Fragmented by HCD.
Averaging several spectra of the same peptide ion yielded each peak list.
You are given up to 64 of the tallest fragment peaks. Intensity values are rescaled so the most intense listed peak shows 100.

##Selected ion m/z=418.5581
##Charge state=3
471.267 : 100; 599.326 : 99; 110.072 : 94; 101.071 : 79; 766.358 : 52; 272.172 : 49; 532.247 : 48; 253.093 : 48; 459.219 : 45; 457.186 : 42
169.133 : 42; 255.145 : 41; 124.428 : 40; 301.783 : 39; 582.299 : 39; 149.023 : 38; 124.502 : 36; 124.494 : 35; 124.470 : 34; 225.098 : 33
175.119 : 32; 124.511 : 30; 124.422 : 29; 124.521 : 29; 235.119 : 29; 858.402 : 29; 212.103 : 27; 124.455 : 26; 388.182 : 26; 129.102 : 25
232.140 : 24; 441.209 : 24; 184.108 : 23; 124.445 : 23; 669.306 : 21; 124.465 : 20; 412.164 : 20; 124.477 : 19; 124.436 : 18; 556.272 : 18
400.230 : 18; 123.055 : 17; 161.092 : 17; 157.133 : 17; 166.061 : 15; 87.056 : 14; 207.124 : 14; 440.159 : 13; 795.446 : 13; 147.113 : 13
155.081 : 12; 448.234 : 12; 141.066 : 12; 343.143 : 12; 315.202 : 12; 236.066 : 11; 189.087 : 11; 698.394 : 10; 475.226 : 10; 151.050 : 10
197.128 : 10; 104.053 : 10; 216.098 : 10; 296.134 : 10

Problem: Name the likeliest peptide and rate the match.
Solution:
1. TSQAAPVQAQPR, probability 99%

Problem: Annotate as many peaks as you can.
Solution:
imm Q: 101.071
a2: 161.092
y1: 175.119
b2: 189.087
y2-NH3: 255.145
y2: 272.172
b4: 388.182
y3: 400.230
b5-H2O: 441.209
b5: 459.219
y4: 471.267
b6: 556.272
y5-NH3: 582.299
y5: 599.326
y6: 698.394
y7: 795.446

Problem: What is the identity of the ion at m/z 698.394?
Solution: mz=698.394; ion=y6; description=the last 6 residues (VQAQPR), charge 1+